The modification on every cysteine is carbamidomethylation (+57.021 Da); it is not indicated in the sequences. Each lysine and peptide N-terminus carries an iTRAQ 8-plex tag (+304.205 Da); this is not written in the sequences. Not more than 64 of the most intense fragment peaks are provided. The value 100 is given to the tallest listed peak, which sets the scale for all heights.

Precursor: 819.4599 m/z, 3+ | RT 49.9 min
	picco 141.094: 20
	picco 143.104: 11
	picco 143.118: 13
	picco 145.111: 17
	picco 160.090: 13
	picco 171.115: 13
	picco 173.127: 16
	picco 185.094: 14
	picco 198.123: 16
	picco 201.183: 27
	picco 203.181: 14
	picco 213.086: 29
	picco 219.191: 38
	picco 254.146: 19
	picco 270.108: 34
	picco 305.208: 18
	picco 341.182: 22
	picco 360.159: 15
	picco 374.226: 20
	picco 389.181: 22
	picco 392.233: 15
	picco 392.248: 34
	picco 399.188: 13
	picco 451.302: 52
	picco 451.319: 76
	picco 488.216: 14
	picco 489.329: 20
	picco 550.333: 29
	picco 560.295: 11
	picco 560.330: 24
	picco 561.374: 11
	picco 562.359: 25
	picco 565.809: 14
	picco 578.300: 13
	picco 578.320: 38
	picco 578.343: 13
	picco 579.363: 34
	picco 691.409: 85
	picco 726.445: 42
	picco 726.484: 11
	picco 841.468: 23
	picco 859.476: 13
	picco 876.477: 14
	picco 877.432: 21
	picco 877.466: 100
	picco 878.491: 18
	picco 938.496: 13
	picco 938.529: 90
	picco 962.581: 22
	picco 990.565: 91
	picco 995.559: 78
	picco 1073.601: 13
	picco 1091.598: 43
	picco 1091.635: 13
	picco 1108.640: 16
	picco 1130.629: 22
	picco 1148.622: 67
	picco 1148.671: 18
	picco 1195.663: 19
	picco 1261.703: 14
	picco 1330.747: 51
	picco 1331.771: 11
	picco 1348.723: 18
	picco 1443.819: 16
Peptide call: SWIEGLTGLSIGPDFQK
How sure: almost certain
PTMs: only the fixed ones | Chemical formula: C99[13C]14H178N26[15N]2O32 | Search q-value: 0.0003 | From protein: Calponin-2 (Cnn2, Q08093) | Organism: Mus musculus | Precursor neutral mass: 2455.358 Da
Peak identities: 877.466 (b5+), 990.565 (b6+), 938.529 (y5+), 691.409 (b3+), 995.559 (y6+), 451.319 (y1+), 1148.622 (b8+), 1330.747 (b10-H2O+), 1091.598 (b7+), 726.445 (y3+), 578.320 (b2+), 270.108 (int(GPD)), 392.248 (b1+), 213.086 (int(PD)), 550.333 (a2+), 562.359 (y2-NH3+), 841.468 (y4+), 1130.629 (b8-H2O+), 1195.663 (y8+), 1348.723 (b10+), 1108.640 (y7+), 1443.819 (b11-H2O+), 488.216 (int(PDFQ)), 1261.703 (b9+), 859.476 (b5-H2O+), 1073.601 (b7-H2O+)

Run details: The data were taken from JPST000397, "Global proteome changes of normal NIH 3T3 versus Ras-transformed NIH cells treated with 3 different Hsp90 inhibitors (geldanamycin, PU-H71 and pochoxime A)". Organism of origin: Mus musculus. Sample details: material: cultured fibroblast cells; time: 24 h treatment; medium: DMEM with 10% fetal bovine serum; mixed in run: normal NIH-3T3 and Ras-transformed NIH-3T3 cells treated with vehicle (DMSO), geldanamycin, PU-H71 or pochoxime A. Protease used: trypsin. The instrument in this experiment was TripleTOF 5600.